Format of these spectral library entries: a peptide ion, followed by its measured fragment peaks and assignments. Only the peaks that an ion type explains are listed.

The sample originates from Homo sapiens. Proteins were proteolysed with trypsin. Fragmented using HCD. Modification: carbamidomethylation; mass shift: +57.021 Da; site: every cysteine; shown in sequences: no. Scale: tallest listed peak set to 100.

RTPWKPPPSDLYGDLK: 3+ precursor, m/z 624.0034
129.103 25 y1-H2O
130.087 5 y1-NH3
136.077 2 imm Y
147.113 15 y1
242.187 5 y2-H2O
258.157 2 b2
260.198 75 y2
374.719 2 b6-H2O++
383.723 32 b6++
432.250 21 y4
480.773 1 b8++
494.229 1 int PPPSD
504.261 2 y9++
513.295 3 a4
523.278 2 b4-H2O
541.293 20 b4
552.786 14 y10++
581.810 6 b10++
592.312 2 y11-H2O++
601.311 100 y11++
617.996 9 prec-H2O+++
618.336 12 prec-H2O+++ isotope
638.350 8 b11++
652.355 2 b5-NH3
669.386 85 b5
708.396 2 y6
719.874 4 b12++
766.434 3 b6
805.905 99 b14++
862.447 10 b15++
1007.508 15 y9
1104.563 17 y10
1201.612 10 y11
Match confidence: 99%

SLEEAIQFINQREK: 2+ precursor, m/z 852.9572
101.071 18 imm Q
120.081 34 imm F
129.102 40 y1-H2O
130.087 21 y1-NH3
147.113 51 y1
173.129 66 a2
201.124 56 b2
258.146 16 y2-H2O
312.155 10 b3-H2O
330.129 23 int EEA
330.167 18 b3
432.256 8 y3
459.211 23 b4
512.239 22 b5-H2O
530.246 44 b5
588.330 15 y9++
623.849 17 y10++
643.330 16 b6
674.358 49 y5
688.371 26 y11++
744.386 7 y12-NH3++
752.897 22 y12++
753.396 33 y12++ isotope
787.443 39 y6
917.484 10 y7-NH3
918.459 9 b8
934.510 69 y7
1045.536 24 y8-NH3
1062.573 100 y8
1175.650 50 y9
1246.699 25 y10
Match confidence: 90%